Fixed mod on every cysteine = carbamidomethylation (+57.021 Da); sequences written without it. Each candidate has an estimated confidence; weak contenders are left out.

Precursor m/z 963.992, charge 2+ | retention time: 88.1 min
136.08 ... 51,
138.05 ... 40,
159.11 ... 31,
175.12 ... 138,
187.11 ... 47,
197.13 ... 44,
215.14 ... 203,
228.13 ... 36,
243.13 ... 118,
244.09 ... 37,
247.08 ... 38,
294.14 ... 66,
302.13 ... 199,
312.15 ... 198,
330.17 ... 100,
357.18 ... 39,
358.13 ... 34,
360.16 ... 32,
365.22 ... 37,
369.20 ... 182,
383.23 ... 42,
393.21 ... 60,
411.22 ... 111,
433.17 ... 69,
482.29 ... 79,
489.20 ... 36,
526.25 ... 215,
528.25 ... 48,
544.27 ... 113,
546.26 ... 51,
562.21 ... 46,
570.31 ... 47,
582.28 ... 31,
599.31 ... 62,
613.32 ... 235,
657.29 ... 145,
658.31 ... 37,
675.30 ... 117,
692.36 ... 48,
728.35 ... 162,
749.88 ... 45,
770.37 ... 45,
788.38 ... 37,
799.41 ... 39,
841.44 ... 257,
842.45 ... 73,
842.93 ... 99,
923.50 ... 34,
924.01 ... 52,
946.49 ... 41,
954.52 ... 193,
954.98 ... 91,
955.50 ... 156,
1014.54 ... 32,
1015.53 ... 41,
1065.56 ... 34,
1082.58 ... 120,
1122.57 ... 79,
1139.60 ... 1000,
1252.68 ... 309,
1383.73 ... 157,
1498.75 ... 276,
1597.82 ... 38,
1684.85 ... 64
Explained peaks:
175.12,y1
369.20,y3
482.29,y4
613.32,y5
728.35,y6
841.44,y7
954.52,y8
1082.58,y9
1139.60,y10
570.31,y10^2
1252.68,y11
1383.73,y12
692.36,y12^2
1498.75,y13
749.88,y13^2
1597.82,y14
799.41,y14^2
1684.85,y15
842.93,y15^2
243.13,b2
330.17,b3
675.30,b6
788.38,b7
1065.56,y9-17
1122.57,y10-17
312.15,b3-18
411.22,b4-18
526.25,b5-18
657.29,b6-18
770.37,b7-18
215.14,a2
954.98,precursor-18^2
159.11,SV-28 internal
187.11,SV internal
247.08,DM internal
302.13,SVD internal
360.16,DMI internal
433.17,SVDM internal
Interpretation: EISVDMIGQILDMLGHR - very strong, 99%
Modifications: none
Matched intensity: 80%
Backbone bonds with an ion: 14 of 16
Source protein: EF-hand domain-containing protein (PSYICH_LOCUS10773, A0A9P0D503)
Position in protein: 41-57
Residues whose order the peaks leave open: E1-I2, G15-H16

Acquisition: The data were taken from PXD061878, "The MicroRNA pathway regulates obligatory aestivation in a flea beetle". The biological material was derived from Psylliodes chrysocephalus. Conditions of this sample: material: whole body, adult females (pool of 4). Digest: trypsin. The mass spectrometer used was Q Exactive, with HCD as the fragmentation method.